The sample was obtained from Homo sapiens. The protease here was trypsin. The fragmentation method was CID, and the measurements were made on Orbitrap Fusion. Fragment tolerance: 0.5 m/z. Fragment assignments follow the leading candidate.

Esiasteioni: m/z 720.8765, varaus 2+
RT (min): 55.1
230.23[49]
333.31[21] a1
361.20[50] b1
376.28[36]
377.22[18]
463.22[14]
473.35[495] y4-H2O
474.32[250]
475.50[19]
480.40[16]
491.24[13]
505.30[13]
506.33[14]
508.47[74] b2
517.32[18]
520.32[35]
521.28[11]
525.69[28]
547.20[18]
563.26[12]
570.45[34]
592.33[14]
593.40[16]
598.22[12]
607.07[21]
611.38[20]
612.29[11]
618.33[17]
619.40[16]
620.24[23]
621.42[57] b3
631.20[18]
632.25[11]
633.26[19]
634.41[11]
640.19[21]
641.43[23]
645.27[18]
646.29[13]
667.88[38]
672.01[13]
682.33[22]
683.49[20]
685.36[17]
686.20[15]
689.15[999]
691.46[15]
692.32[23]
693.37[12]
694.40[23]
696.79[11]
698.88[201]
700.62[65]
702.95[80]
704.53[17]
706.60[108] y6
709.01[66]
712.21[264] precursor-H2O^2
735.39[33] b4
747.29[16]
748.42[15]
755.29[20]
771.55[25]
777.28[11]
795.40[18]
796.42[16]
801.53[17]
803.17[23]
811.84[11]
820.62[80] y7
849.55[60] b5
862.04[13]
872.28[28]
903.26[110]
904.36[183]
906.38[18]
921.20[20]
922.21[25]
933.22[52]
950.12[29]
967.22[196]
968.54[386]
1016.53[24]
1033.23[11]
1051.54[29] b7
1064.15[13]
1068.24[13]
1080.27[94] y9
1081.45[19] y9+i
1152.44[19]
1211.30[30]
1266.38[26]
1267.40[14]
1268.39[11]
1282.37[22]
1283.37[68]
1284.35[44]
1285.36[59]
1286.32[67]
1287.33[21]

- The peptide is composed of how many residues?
  10 residues.

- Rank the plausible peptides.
  * (tmt)-MFLNNTTTNR 99%

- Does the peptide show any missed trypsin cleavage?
  The peptide contains none.